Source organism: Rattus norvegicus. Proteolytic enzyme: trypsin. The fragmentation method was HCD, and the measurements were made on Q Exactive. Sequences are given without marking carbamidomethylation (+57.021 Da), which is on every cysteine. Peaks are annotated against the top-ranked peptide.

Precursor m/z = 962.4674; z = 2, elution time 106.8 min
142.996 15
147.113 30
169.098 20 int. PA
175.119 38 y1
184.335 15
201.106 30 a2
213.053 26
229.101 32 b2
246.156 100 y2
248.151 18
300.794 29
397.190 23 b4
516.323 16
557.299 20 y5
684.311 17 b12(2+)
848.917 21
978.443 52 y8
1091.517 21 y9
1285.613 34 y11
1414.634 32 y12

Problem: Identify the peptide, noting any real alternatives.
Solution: PMPALEGHIFCNPVDAR
How sure: 99%

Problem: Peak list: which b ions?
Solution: b2, b4 and b12.